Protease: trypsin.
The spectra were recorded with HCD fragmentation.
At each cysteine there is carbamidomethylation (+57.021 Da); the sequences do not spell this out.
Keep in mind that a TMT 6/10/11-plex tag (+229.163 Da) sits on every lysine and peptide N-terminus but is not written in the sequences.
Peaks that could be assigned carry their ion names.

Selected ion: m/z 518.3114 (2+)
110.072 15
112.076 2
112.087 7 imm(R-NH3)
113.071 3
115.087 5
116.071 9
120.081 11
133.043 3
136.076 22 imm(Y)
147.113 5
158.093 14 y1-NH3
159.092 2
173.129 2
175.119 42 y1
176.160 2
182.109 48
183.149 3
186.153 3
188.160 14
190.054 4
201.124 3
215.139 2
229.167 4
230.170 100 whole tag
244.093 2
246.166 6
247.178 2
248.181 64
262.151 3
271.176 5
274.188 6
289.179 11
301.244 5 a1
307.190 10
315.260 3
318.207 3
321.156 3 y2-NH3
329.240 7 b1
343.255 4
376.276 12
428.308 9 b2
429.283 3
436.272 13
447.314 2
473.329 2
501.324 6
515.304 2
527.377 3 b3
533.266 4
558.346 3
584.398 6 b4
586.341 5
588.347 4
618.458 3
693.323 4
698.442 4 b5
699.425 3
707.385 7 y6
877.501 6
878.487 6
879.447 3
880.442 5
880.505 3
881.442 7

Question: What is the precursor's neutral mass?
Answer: 1034.608 Da, found by subtracting 1.00728 from the m/z and multiplying the difference by 2.

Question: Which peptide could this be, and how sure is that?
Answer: VVVGNYR (firm, 99%)

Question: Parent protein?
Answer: GEO07594p1 (mRpS17, Q9W199), residues 95 to 101.

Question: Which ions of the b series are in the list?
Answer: b1, b2, b3, b4 and b5.